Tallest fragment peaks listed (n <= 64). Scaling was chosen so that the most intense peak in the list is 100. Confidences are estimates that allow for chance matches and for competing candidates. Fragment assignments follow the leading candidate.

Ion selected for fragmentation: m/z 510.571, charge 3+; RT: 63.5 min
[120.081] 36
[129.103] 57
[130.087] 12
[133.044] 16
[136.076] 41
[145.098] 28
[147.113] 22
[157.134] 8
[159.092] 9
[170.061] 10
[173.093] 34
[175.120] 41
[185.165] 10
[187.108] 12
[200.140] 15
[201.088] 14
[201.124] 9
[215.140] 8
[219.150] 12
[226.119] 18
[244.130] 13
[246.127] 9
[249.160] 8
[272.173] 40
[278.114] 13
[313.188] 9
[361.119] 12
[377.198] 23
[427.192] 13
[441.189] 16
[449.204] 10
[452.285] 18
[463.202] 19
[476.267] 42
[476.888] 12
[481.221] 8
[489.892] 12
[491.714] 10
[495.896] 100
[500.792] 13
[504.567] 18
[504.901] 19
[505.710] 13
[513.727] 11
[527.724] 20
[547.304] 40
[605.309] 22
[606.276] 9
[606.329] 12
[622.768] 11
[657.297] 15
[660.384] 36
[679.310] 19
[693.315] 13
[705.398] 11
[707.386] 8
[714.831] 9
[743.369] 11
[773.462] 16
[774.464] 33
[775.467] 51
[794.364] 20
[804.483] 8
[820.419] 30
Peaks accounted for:
y1 +R 175.12
y3 +AM 377.20
y4 +V 476.27
y5 +E 605.31
y11^2+ 622.77
y12^2+ +L 679.31
y13^2+ +A 714.83
y13^3+ 476.89
b2 +TA 173.09
a2 145.10
precursor-H2O^3+ 504.57
precursor-NH3^3+ 504.90
Possible identities:
#1 TALINSTGEEVAMR plus a calcium ion in place of two protons (+37.947 Da), site not determined: 90%
From protein: Prelamin-A/C (LMNA, P02545)

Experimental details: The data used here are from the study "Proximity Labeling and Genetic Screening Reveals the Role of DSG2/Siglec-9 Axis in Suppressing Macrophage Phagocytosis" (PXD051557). In terms of species, the sample is from Homo sapiens. Sample conditions: strain: A375 melanoma cell line; material: cells; extract: streptavidin enrichment of biotinylated proteins. The proteins had been digested by trypsin. Fragmentation by HCD; spectra measured on Q Exactive.